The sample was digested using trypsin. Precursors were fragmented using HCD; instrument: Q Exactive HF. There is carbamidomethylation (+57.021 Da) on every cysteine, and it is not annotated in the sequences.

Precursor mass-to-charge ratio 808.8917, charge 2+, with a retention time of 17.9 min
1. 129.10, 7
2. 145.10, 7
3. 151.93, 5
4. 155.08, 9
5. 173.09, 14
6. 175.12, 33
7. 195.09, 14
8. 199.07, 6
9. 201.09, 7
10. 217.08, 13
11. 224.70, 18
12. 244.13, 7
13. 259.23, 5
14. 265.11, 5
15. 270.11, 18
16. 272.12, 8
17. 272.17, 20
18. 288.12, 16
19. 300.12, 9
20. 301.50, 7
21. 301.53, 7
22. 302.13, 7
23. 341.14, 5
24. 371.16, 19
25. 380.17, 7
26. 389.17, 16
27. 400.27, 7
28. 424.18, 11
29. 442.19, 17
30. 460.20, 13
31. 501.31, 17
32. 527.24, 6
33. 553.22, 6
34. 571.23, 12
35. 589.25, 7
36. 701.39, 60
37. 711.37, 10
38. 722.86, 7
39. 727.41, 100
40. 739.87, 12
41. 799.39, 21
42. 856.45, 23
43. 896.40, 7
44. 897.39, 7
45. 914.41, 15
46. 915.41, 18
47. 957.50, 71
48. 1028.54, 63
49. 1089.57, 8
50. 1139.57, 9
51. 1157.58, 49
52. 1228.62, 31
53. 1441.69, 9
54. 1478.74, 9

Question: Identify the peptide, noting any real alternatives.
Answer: ATDTAEATEPETKPR
Assignment confidence: secure, 99%
Alternatives: n/a

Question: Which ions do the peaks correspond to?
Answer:
mz,ion
145.10,a2
155.08,b2-H2O
173.09,b2
175.12,y1
199.07,TD-H2O internal
201.09,AE internal
217.08,TD internal
270.11,b3-H2O
272.12,AEA internal
272.17,y2
288.12,b3
302.13,TAE internal
371.16,b4-H2O
389.17,b4
400.27,y3
442.19,b5-H2O
460.20,b5
501.31,y4
571.23,b6-H2O
589.25,b6
722.86,y13²⁺
727.41,y6
856.45,y7
957.50,y8
1028.54,y9
1139.57,y10-H2O
1157.58,y10
1228.62,y11

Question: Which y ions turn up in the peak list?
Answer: y1, y2, y3, y4, y6, y7, y8, y9, y10, y11 and y13.

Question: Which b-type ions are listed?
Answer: b2, b3, b4, b5 and b6.

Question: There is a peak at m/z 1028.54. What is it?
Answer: m/z 1028.54 = y9; the last 9 residues (ATEPETKPR), charge 1+.